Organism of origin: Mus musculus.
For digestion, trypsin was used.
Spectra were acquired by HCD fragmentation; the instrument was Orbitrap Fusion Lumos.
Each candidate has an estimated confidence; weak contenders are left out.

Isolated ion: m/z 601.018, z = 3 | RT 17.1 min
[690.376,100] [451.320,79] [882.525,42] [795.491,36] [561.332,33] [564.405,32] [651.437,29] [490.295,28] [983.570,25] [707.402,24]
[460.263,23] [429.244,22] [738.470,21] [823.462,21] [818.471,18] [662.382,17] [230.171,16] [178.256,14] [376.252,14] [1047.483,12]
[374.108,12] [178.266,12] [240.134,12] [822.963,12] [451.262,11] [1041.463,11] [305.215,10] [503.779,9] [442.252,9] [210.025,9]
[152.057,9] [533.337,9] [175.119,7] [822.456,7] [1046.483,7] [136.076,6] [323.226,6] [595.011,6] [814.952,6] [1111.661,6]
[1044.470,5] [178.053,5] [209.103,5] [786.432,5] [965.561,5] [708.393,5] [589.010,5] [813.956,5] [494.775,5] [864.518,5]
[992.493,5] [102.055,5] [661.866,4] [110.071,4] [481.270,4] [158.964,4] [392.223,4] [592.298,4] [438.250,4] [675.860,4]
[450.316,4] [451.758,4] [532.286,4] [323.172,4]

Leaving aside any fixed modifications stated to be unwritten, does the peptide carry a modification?
Yes. Modification entry: a TMTpro tag on K5 and a TMTpro tag on K12.

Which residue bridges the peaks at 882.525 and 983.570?
The peaks are 101.045 apart, matching threonine (T) with residue mass 101.048.

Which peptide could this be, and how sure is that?
  ANAEK[TMTpro]TSGSSIK[TMTpro] [very high]

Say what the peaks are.
y1 at 451.32, y2 at 564.41, y3 at 651.44, y4 at 738.47, y5 at 795.49, y6 at 882.53, y7 at 983.57, b5 at 818.47, b6++ at 460.26, b7++ at 503.78, b8++ at 532.29, b11++ at 675.86, y6-H2O at 864.52, y7-H2O at 965.56, b6-H2O++ at 451.26, b7-H2O++ at 494.78, parent-H2O+++ at 595.01, E immonium at 102.06, cleaved tag at 305.22

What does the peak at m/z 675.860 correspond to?
The peak at m/z 675.860 is assigned to b11++, which represents the first 11 residues (ANAEKTSGSSI), charge 2+.

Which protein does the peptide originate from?
ATP synthase F(1) complex subunit epsilon, mitochondrial (Atp5f1e, P56382), residues 33 to 44.

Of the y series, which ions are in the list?
y1, y2, y3, y4, y5, y6 and y7.